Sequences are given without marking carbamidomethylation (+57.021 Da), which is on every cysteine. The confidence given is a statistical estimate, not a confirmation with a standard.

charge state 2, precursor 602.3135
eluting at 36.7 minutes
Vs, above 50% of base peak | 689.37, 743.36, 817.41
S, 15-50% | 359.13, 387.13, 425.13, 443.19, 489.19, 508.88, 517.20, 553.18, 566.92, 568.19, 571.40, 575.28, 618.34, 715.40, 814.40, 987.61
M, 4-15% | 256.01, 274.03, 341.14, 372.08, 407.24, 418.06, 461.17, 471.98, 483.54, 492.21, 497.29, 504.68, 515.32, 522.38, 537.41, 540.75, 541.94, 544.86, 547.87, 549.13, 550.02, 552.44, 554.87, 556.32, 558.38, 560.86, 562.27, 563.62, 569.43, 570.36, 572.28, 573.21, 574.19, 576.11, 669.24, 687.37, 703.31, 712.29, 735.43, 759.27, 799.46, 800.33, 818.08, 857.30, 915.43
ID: DTGIQATGLEAK - 99%
Theoretical neutral mass: 1202.6143 Da | Share of listed intensity explained: 38%
Peak assignments: 517.20 y5; 618.34 y6; 689.37 y7; 817.41 y8; 987.61 y10; 544.86 y11++; 274.03 b3; 387.13 b4; 515.32 b5; 687.37 b7; 857.30 b9; 443.19 y4-NH3; 799.46 y8-H2O; 256.01 b3-H2O; 497.29 b5-H2O; 568.19 b6-H2O; 669.24 b7-H2O; 359.13 a4

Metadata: Organisms in this study: Mus musculus and Rattus norvegicus. The proteins underwent trypsin digestion. Method used for fragmentation: CID. Fragments were measured at unit resolution, so match them within 0.5 m/z.